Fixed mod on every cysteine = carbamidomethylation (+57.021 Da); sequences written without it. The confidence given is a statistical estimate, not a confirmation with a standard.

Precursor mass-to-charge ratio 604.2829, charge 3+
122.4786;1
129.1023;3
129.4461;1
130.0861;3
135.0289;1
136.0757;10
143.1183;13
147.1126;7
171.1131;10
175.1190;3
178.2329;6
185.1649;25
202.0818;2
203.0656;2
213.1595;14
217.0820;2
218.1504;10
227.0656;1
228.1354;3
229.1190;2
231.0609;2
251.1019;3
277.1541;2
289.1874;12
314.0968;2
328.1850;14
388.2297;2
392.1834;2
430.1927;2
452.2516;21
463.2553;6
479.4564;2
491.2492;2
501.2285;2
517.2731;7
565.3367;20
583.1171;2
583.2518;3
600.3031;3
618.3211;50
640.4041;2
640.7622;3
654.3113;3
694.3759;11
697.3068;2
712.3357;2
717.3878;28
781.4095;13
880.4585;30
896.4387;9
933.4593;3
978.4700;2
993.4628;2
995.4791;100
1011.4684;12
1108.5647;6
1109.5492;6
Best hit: AVLNSDAEDDSEIYAAK - very strong, 99%
Molecular formula: C76H119N19O32
Calculated monoisotopic mass: 1809.8269 Da
Error: +0.0 ppm
Backbone bonds with an ion: 11 of 16
Protein match: Importin-7 isoform X1 (LOC113508374, A0A7E5X1V3)
Residues: 723-739
Interpreted peaks:
y(1)-H2O	129.1023
y(1)-NH3	130.0861
imm(Y)	136.0757
a(2)	143.1183
y(1)	147.1126
b(2)	171.1131
y(2)	218.1504
y(3)	289.1874
int. LNSD	430.1927
y(4)	452.2516
y(5)	565.3367
b(6)	600.3031
b(7)-NH3	654.3113
y(6)	694.3759
y(7)	781.4095
y(8)	896.4387
y(9)-H2O	993.4628
y(9)	1011.4684

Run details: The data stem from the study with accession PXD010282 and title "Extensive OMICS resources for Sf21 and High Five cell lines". Species listed for the study: Spodoptera frugiperda and Trichoplusia ni. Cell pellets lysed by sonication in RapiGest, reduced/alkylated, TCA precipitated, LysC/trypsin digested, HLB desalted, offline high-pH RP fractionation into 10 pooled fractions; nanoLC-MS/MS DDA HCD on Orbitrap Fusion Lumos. Sample conditions: strain: High Five; material: cells; extract: tryptic peptides, high pH reversed-phase prefractionated; method: MaxQuant Andromeda peak list, HCD FTMS. The proteins had been digested by trypsin. These are deconvoluted peaks, so an ion of higher charge, the precursor included, can appear at its 1+ m/z.